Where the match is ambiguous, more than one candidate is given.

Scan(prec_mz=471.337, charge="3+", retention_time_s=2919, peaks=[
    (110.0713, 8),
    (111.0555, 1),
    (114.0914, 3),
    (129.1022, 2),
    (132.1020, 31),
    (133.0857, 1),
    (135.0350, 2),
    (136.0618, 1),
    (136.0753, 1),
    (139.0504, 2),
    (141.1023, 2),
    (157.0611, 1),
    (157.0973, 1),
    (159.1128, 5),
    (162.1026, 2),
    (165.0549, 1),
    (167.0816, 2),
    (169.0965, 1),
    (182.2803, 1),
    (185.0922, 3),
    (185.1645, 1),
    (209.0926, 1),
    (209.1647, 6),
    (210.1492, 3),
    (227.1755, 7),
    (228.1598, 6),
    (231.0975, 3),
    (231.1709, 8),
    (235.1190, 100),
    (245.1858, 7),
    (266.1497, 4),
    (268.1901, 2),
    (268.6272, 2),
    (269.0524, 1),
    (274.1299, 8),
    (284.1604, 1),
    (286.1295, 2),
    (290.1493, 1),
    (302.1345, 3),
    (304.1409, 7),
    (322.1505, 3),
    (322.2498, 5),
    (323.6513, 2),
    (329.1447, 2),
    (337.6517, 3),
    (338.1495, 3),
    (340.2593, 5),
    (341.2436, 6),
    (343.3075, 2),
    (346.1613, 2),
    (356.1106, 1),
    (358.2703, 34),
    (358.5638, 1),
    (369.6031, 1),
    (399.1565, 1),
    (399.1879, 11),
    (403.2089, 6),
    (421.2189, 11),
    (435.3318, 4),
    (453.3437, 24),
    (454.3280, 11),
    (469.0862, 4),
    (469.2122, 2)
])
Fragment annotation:
  132.1020 y1
  453.3437 b4
  227.1755 b2
  209.1647 b2-H2O
  322.2498 b3-H2O
  340.2593 b3
  435.3318 b4-H2O
  114.0914 y1-H2O
  136.0753 immonium Y
Hits:
1. LLLLLLLLLVYL (90%)
Modified residues: none | Elemental formula: C74H130N12O14 | Explained intensity: 22% | Bond coverage: 4 of 11 | Measured neutral mass: 1410.989 Da | Stretches of unproven order: L5-Y11

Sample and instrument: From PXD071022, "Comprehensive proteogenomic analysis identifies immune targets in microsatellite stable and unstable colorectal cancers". Species: Homo sapiens. The sample: material: primary tumor tissue (rectum); clinical group: rectum adenocarcinoma; extract: HLA class I peptides (W6/32 immunoprecipitation). Enzyme: none (no digestion step). MS instrument: Orbitrap Ascend.